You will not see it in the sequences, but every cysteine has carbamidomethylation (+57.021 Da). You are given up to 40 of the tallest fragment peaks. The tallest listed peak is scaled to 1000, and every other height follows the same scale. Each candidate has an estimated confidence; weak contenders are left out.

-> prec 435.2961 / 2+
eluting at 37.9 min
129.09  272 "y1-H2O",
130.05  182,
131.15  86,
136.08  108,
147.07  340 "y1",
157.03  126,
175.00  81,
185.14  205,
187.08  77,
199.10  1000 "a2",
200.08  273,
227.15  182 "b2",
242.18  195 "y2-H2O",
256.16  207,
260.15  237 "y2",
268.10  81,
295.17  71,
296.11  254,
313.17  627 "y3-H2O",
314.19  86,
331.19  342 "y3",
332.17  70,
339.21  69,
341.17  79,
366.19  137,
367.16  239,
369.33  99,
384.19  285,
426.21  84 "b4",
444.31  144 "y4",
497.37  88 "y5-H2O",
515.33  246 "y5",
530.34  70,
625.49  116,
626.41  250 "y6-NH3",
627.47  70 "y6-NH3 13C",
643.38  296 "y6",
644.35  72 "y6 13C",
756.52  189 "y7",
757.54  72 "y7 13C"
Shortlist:
  ILQAIALK | 99%
Elemental formula: C41H76N10O10 | Calculated monoisotopic mass: 868.5746 Da | Matched intensity: 61% | Cleavages seen: 7 of 7 | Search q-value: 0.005 | Neutral mass: 868.578 Da

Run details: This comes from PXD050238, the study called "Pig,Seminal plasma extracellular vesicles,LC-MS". In terms of species, the sample is from Sus scrofa domesticus. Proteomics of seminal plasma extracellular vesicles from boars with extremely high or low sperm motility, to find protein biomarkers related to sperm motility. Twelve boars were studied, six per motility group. Recorded for this sample: strain: Yorkshire; material: seminal plasma extracellular vesicles; extract: ultracentrifugation-isolated vesicles, urea lysis, FASP trypsin digest. Protease used: trypsin. Instrument = Orbitrap Fusion; fragmentation = HCD. Fragment m/z values are accurate only to about 0.5.